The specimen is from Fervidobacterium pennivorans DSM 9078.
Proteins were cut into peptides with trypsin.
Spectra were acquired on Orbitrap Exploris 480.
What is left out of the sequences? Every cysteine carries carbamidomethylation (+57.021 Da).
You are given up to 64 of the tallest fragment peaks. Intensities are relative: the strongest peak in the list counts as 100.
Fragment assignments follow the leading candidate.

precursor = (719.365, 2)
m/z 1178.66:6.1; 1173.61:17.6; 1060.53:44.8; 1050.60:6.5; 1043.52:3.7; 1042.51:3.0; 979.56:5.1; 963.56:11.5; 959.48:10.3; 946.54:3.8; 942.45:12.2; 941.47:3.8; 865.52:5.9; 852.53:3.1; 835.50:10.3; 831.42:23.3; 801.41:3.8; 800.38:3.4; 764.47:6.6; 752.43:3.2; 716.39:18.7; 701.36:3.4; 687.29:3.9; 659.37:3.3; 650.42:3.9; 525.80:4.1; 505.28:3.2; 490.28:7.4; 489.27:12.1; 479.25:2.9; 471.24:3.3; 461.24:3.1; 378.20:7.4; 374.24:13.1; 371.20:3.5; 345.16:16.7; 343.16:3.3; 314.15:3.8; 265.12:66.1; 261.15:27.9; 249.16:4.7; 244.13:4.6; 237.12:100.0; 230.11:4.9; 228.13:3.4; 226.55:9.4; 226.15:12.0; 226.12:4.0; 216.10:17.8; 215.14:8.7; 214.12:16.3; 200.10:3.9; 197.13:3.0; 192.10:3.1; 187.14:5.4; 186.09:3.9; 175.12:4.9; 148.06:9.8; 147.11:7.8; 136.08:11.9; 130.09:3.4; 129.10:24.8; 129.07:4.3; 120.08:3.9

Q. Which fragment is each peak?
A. y1-H2O (129.10), y1-NH3 (130.09), Y immonium (136.08), y1 (147.11), internal IT-CO (187.14), internal IT-H2O (197.13), internal IT (215.14), internal LN (228.13), internal TQ (230.11), a2 (237.12), y2-NH3 (244.13), y2 (261.15), b2 (265.12), internal DLN (343.16), y3 (374.24), b3 (378.20), b4-H2O (461.24), y9-H2O(2+) (471.24), b4 (479.25), y4 (489.27), y6 (659.37), y7 (716.39), y8 (831.42), y9-H2O (941.47), y9-NH3 (942.45), y9 (959.48), y10-H2O (1042.51), y10-H2O isotope (1043.52), y10 (1060.53), y11 (1173.61)

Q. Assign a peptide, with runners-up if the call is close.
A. TYITQDGGIDLNK
ID confidence: confident

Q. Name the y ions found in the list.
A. y1, y2, y3, y4, y6, y7, y8, y9, y10 and y11.